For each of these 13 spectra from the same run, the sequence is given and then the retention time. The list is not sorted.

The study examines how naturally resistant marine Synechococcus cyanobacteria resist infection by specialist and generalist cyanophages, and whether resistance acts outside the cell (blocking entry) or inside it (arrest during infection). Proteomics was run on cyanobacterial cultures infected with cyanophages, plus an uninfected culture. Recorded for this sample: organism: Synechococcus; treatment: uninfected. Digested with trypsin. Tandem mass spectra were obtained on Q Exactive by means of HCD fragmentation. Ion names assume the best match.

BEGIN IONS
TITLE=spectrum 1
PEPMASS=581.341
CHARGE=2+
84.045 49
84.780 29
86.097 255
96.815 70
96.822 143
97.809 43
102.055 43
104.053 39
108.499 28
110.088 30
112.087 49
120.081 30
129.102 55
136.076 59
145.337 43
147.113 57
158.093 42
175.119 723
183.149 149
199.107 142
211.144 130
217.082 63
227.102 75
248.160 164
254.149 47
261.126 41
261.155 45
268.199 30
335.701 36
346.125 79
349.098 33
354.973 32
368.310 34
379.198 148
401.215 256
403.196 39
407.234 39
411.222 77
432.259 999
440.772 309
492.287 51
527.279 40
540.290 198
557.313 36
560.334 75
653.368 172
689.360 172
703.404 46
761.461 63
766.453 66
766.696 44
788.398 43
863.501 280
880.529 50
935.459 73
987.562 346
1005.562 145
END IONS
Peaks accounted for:
- y1, 175.119
- y3, 401.215
- y4, 557.313
- y5²⁺, 335.701
- y7, 880.529
- y7²⁺, 440.772
- b4, 379.198
- b5, 492.287
- b7, 761.461
- b9, 987.562
- y1-NH3, 158.093
- y4-NH3, 540.290
- y5-NH3, 653.368
- y6-NH3, 766.453
- y7-NH3, 863.501
- y7-NH3²⁺, 432.259
- a1, 84.045
- a3, 254.149
- int PL-CO, 183.149
- int PE-CO, 199.107
- int PL, 211.144
- int PE, 227.102
- imm L/I, 86.097
- imm E, 102.055
- imm R-NH3, 112.087
Peptide call: (pyro)-QAVPLLRPER
Match confidence: 99%
Eluted at 130.1 min

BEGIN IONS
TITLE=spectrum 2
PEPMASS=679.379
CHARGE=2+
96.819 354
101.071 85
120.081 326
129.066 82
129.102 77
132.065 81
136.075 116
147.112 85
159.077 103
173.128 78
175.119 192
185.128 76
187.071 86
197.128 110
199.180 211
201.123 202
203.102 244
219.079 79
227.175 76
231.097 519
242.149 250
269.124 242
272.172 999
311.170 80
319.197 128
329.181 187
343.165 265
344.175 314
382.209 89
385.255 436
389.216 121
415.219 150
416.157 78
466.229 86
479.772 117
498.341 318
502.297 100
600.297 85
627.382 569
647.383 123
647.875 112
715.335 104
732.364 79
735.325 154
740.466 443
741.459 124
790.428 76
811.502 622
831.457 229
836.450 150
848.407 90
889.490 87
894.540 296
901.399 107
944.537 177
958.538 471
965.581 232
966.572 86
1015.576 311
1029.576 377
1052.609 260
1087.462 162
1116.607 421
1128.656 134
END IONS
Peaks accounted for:
- y1, 175.119
- y2, 272.172
- y3, 385.255
- y4, 498.341
- y5, 627.382
- y6, 740.466
- y7, 811.502
- y8, 958.538
- y8²⁺, 479.772
- y9, 1029.576
- y10, 1116.607
- b2, 129.066
- b3, 242.149
- b4, 329.181
- y8-CH4SO, 894.540
- y9-CH4SO, 965.581
- y10-CH4SO, 1052.609
- b4-H2O, 311.170
- b5-H2O, 382.209
- a2, 101.071
- parent-CH4SO²⁺, 647.383
- int SA, 159.077
- int LS-CO, 173.128
- int AL, 185.128
- int LL-CO, 199.180
- int LS, 201.123
- int AM(ox), 219.079
- int LL, 227.175
Peptide call: GALSAM(ox)ALELLPR
Match confidence: 99%
Eluted at 186.7 min

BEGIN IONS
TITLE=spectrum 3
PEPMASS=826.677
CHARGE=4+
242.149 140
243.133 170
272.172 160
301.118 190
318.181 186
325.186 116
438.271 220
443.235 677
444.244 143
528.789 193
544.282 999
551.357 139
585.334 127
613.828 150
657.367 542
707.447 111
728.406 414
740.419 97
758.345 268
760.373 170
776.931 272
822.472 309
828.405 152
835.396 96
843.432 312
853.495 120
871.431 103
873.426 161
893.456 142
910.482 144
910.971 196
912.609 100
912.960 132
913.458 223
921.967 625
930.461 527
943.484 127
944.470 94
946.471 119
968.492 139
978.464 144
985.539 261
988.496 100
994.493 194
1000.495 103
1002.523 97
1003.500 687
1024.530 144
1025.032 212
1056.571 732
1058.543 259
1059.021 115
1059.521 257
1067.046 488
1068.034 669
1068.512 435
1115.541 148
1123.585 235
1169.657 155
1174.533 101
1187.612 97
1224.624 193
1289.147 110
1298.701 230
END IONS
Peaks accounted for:
- y2, 272.172
- y4, 443.235
- y5, 544.282
- y6, 657.367
- y7, 728.406
- y8, 843.432
- y9, 930.461
- y16²⁺, 893.456
- y17²⁺, 921.967
- y18²⁺, 1003.500
- b5, 438.271
- b6, 551.357
- b8, 707.447
- b9, 822.472
- b10, 985.539
- b11, 1056.571
- b12, 1169.657
- b13, 1298.701
- b19²⁺, 1002.523
- b20²⁺, 1067.046
- b21²⁺, 1123.585
- b22²⁺, 1187.612
- y17-H2O²⁺, 912.960
- y17-NH3²⁺, 913.458
- y18-H2O²⁺, 994.493
- y19-H2O²⁺, 1059.021
- int IQ, 242.149
- int LE, 243.133
- int PGAV, 325.186
- y19-H2O²⁺ iso1, 1059.521
Peptide call: LPGAVIGVDYALEYGTDRLEIQSDALTGNPR
Match confidence: 85%
Could also be: PLGAVIGVDYALEYGTDRLEIQSDALTGNPR (15%)
The order of two neighbouring residues is in doubt.
Eluted at 226.0 min

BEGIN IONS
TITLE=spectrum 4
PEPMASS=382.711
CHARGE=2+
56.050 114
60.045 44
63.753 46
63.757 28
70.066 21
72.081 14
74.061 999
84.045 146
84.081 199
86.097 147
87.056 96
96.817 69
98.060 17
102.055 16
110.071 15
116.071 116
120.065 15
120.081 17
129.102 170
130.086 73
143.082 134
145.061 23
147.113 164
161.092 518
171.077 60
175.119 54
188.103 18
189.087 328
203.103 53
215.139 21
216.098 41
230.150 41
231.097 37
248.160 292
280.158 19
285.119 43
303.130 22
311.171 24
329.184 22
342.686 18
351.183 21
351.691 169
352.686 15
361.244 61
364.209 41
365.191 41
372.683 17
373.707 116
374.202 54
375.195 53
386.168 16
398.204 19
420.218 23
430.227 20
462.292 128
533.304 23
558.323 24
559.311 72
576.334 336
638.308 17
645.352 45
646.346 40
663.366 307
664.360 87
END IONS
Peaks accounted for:
- y1, 147.113
- y2, 248.160
- y3, 361.244
- y4, 462.292
- y5, 576.334
- y6, 663.366
- b2, 189.087
- b3, 303.130
- y1-H2O, 129.102
- y1-NH3, 130.086
- y2-H2O, 230.150
- y5-H2O, 558.323
- y5-NH3, 559.311
- y5-NH3²⁺, 280.158
- y6-H2O, 645.352
- y6-NH3, 646.346
- b2-H2O, 171.077
- b3-H2O, 285.119
- b4-H2O, 386.168
- a1, 74.061
- a2, 161.092
- parent-H2O²⁺, 373.707
- int NT-CO, 188.103
- int TI, 215.139
- int NT, 216.098
- int NTI-H2O, 311.171
- int NTI, 329.184
- int NTIT, 430.227
- imm S, 60.045
- imm K-NH3, 84.081
- imm L/I, 86.097
- imm N, 87.056
Peptide call: TSNTITK
Match confidence: 99%
Eluted at 35.2 min

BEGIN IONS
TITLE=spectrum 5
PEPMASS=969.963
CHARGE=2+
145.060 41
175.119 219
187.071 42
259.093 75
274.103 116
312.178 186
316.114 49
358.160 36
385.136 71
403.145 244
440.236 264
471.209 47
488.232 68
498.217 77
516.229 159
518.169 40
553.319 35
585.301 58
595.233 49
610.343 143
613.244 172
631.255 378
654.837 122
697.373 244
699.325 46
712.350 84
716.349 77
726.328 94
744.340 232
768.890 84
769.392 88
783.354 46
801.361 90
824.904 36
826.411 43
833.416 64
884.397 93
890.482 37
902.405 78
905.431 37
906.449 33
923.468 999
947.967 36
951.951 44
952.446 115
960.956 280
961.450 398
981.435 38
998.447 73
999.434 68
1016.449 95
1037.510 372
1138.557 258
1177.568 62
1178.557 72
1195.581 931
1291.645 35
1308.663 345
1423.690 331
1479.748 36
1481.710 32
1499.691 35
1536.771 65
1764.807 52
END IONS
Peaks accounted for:
- y1, 175.119
- y2, 312.178
- y3, 440.236
- y4, 553.319
- y5, 610.343
- y6, 697.373
- y7, 826.411
- y8, 923.468
- y9, 1037.510
- y10, 1138.557
- y11, 1195.581
- y12, 1308.663
- y12²⁺, 654.837
- y13, 1423.690
- y13²⁺, 712.350
- y14, 1536.771
- y14²⁺, 768.890
- y15²⁺, 833.416
- b2, 145.060
- b3, 274.103
- b4, 403.145
- b5, 516.229
- b6, 631.255
- b7, 744.340
- b8, 801.361
- b9, 902.405
- b10, 1016.449
- b15, 1499.691
- b17, 1764.807
- y8-NH3, 906.449
- y11-H2O, 1177.568
- y11-NH3, 1178.557
- y12-NH3, 1291.645
- y15-NH3²⁺, 824.904
- b4-H2O, 385.136
- b5-H2O, 498.217
- b6-H2O, 613.244
- b7-H2O, 726.328
- b8-H2O, 783.354
- b9-H2O, 884.397
- b10-H2O, 998.447
- a5, 488.232
- a7, 716.349
- parent-H2O²⁺, 960.956
- parent-NH3²⁺, 961.450
- int GE, 187.071
- int EE, 259.093
- int GEE, 316.114
- int ELD, 358.160
- y14²⁺ iso1, 769.392
Peptide call: SGEELDLGTNPESGIQHR
Match confidence: 99%
Eluted at 114.3 min

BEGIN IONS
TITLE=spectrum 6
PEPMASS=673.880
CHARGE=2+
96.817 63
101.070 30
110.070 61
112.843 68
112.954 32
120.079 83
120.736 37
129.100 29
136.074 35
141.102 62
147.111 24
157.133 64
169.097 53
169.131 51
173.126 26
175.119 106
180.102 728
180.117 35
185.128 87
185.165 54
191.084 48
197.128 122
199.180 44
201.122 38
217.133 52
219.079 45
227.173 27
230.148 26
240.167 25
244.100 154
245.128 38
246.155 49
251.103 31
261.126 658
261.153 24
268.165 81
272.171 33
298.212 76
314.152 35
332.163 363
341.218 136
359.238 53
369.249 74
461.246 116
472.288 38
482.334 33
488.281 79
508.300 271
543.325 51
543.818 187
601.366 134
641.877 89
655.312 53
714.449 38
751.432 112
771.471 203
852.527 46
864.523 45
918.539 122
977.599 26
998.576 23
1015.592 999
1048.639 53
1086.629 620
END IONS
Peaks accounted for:
- y1, 175.119
- y2, 246.155
- y3, 359.238
- y4, 488.281
- y5, 601.366
- y6, 714.449
- y7, 771.471
- y8, 918.539
- y9, 1015.592
- y9²⁺, 508.300
- y10, 1086.629
- y10²⁺, 543.818
- b2, 261.126
- b3, 332.163
- b2-CH4SO, 197.128
- b3-CH4SO, 268.165
- b3-H2O, 314.152
- parent-CH4SO²⁺, 641.877
- int AP-CO, 141.102
- int IA-CO, 157.133
- int AP, 169.097
- int IA, 185.128
- int M(ox)A-CO, 191.084
- int IL-CO, 199.180
- int PF-CO, 217.133
- int M(ox)A, 219.079
- int IL, 227.173
- int PF, 245.128
- imm F, 120.079
Peptide call: LM(ox)APFGILEIAR
Match confidence: 99%
Eluted at 208.0 min

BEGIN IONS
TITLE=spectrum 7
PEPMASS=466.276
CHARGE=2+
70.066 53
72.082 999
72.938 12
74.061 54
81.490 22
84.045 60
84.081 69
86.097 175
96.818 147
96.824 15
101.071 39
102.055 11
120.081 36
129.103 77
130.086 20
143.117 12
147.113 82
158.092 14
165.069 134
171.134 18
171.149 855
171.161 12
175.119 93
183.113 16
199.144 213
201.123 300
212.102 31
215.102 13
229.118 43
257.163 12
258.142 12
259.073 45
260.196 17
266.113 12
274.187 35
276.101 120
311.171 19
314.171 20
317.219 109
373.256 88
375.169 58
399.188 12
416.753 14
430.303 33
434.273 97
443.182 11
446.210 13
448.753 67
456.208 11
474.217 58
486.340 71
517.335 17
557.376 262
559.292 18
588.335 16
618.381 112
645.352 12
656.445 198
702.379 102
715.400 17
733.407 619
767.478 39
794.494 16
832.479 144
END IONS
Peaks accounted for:
- y1, 175.119
- y2, 274.187
- y3, 373.256
- y4, 486.340
- y5, 557.376
- y6, 656.445
- b2, 276.101
- b3, 375.169
- b4, 446.210
- b5, 559.292
- y1-NH3, 158.092
- y2-NH3, 257.163
- y7-NH3, 767.478
- b2-CH4SO, 212.102
- b2-NH3, 259.073
- b3-CH4SO, 311.171
- parent-CH4SO²⁺, 434.273
- imm V, 72.082
- imm Q-NH3, 84.045
- imm L/I, 86.097
- imm Q, 101.071
Peptide call: M(ox)QVAIVVR
Match confidence: 90%
Eluted at 83.2 min

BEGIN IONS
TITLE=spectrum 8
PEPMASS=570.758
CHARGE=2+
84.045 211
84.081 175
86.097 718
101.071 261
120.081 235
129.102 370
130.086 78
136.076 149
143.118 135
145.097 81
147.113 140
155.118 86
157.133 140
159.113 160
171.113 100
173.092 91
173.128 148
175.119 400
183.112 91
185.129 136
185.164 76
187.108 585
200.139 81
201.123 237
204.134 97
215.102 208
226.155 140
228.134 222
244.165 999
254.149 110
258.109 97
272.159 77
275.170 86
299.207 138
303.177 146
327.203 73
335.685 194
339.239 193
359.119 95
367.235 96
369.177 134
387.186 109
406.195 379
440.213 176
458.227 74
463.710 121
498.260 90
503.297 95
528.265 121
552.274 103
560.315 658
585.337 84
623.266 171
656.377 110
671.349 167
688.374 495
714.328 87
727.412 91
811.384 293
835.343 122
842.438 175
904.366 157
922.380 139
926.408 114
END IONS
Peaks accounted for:
- y1, 175.119
- y3, 498.260
- y5, 714.328
- y6, 811.384
- y6²⁺, 406.195
- y7, 926.408
- y7²⁺, 463.710
- b2, 215.102
- a2, 187.108
Peptide call: DVDPTDWHR
Match confidence: 99%
Probably mixed in: LSVDAAAAQAPK/2 at m/z 571.31, with y1 147.113, b2 201.123, y2 244.165, y6 585.337, y7 656.377, y8 727.412, y9 842.438
Eluted at 88.3 min

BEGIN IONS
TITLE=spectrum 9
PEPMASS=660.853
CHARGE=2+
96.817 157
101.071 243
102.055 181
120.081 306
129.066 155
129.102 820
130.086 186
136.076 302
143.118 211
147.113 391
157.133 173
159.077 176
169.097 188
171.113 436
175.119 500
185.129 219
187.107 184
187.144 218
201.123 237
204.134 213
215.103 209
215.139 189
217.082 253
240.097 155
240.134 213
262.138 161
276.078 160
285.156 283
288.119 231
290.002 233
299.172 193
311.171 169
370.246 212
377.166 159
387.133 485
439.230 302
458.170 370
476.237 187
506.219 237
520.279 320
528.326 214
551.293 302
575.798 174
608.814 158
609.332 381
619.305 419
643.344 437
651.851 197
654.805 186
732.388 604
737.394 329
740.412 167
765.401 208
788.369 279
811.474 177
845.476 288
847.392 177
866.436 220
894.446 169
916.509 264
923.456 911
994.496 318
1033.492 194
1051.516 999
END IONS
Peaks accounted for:
- y1, 175.119
- y3, 439.230
- y5, 609.332
- y6, 737.394
- y7, 866.436
- y8, 923.456
- y9, 994.496
- y10, 1051.516
- y11²⁺, 575.798
- b2, 171.113
- a2, 143.118
- int GVGA, 285.156
- int QGL, 299.172
- imm Q, 101.071
- imm E, 102.055
- imm Y, 136.076
Peptide call: LGVGAGEQGLTYR
Match confidence: 90%
Eluted at 108.6 min

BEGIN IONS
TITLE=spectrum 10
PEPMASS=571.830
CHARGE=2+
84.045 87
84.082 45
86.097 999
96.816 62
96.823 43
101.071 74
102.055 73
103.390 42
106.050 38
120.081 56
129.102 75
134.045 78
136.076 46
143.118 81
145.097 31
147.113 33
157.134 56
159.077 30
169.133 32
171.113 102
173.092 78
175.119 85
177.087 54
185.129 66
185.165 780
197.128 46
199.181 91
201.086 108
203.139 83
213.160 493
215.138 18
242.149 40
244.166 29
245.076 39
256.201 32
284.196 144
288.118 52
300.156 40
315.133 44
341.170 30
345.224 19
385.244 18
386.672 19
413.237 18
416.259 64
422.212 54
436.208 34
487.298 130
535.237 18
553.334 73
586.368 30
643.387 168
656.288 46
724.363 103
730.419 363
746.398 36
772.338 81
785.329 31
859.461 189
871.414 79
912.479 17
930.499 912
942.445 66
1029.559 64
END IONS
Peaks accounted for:
- y1, 175.119
- y3, 345.224
- y4, 416.259
- y5, 487.298
- y6, 586.368
- y7, 643.387
- y8, 730.419
- y9, 859.461
- y10, 930.499
- y11, 1029.559
- b2, 213.160
- b3, 284.196
- b4, 413.237
- y10-H2O, 912.479
- a2, 185.165
- a3, 256.201
- a4, 385.244
- int VA-CO, 143.118
- int VA, 171.113
- int AE-CO, 173.092
- int AE, 201.086
- int VAA, 242.149
- int AES, 288.118
- int VAE, 300.156
- imm E-H2O, 84.045
- imm L/I, 86.097
- imm E, 102.055
Peptide call: IVAESGVAAGIR
Match confidence: 99%
Eluted at 91.6 min

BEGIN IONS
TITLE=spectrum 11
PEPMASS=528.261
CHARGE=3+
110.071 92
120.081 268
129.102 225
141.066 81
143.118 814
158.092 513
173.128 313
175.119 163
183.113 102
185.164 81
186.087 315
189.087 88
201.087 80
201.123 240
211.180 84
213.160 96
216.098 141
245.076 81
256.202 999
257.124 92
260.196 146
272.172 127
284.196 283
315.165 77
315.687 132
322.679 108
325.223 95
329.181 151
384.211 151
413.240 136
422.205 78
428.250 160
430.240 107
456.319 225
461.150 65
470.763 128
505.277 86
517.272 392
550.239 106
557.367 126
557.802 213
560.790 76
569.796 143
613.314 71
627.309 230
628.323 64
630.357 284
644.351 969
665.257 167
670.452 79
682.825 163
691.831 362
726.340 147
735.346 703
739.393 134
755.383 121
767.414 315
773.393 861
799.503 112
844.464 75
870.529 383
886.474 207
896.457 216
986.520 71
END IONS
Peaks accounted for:
- y1, 175.119
- y2, 272.172
- y4, 430.240
- y5, 517.272
- y6, 630.357
- y7, 767.414
- y7²⁺, 384.211
- y8, 896.457
- y9²⁺, 505.277
- y10²⁺, 569.796
- y11²⁺, 627.309
- y12²⁺, 691.831
- y13²⁺, 735.346
- b2, 201.123
- y1-NH3, 158.092
- y10-H2O²⁺, 560.790
- y12-H2O²⁺, 682.825
- y13-H2O²⁺, 726.340
- b2-H2O, 183.113
- a2, 173.128
- int SEDE, 461.150
- imm H, 110.071
Peptide call: LSEDELEHLSGTPR
Match confidence: 99%
Eluted at 127.0 min

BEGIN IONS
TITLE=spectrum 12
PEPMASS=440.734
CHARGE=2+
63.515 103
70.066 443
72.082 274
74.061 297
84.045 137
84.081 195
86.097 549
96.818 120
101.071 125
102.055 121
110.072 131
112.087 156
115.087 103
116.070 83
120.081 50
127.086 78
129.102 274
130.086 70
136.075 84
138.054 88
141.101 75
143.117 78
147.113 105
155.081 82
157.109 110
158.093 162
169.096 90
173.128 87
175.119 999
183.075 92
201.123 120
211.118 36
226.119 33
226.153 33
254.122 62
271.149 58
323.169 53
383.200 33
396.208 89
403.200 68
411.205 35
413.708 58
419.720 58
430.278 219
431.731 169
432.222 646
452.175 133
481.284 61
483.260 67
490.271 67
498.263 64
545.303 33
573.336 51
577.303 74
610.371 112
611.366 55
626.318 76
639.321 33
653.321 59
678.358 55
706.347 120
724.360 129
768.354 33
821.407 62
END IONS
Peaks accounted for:
- y1, 175.119
- y5, 653.321
- y6, 724.360
- b4, 490.271
- b5, 577.303
- b6, 706.347
- y1-H2O, 157.109
- y1-NH3, 158.093
- b2-NH3, 211.118
- parent-H2O²⁺, 431.731
- parent-NH3²⁺, 432.222
- imm V, 72.082
- imm E-H2O, 84.045
- imm E, 102.055
- imm R-NH3, 112.087
- imm Y, 136.075
Peptide call: RAVYSER
Match confidence: 99%
Eluted at 43.9 min

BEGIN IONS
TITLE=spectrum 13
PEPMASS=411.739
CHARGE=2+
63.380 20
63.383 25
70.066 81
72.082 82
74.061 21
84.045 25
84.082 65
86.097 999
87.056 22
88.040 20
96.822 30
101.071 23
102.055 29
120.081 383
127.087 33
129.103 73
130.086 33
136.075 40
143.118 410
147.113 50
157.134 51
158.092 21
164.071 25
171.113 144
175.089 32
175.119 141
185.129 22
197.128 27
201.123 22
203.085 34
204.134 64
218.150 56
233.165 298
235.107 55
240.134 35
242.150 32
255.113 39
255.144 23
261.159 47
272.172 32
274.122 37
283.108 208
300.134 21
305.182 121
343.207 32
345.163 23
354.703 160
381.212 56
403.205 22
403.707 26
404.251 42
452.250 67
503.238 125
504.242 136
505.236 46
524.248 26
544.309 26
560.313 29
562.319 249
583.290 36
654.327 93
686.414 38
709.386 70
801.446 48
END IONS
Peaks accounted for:
- y1, 147.113
- y2, 204.134
- y3, 305.182
- y4, 404.251
- y6, 562.319
- y7, 709.386
- b2, 261.159
- y1-H2O, 129.103
- y1-NH3, 130.086
- y6-H2O, 544.309
- a2, 233.165
- int TV, 201.123
- imm V, 72.082
- imm T, 74.061
- imm K-NH3, 84.082
- imm L/I, 86.097
- imm F, 120.081
Peptide call: LFGTVTGK
Match confidence: 99%
Probably mixed in: GLAMAYAK/2 at m/z 412.72, with b2 171.113, y2 218.150, b3 242.150, y3 381.212, y4 452.250, y5 583.290, y6 654.327
Eluted at 76.0 min